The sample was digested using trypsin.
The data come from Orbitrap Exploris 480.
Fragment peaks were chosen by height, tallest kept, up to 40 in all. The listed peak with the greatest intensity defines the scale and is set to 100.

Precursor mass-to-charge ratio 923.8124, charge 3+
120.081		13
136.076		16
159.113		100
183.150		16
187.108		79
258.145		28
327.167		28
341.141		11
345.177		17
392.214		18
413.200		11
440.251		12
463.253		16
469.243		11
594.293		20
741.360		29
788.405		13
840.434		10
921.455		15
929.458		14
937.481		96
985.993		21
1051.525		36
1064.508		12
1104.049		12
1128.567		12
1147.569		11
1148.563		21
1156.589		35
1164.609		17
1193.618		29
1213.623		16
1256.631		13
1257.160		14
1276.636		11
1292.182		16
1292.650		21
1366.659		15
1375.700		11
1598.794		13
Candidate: SVASLGGNIITASPISDLNPVFMASGTK, carrying a sodium ion in place of a proton (+21.982 Da) at an undetermined site
Chance of being right: 0.90
Not ruled out: none in contention
Peak labels: 120.081 = immonium F | 159.113 = a2 | 187.108 = b2 | 258.145 = b3 | 327.167 = b4-H2O | 345.177 = b4 | 392.214 = y4 | 440.251 = b5-H2O | 463.253 = y5 | 469.243 = y9²⁺ | 594.293 = y6 | 741.360 = y7 | 840.434 = y8 | 929.458 = y18²⁺ | 937.481 = y9 | 985.993 = y19²⁺ | 1051.525 = y10 | 1147.569 = y11-NH3 | 1156.589 = y23²⁺ | 1164.609 = y11 | 1256.631 = y25²⁺ | 1598.794 = y15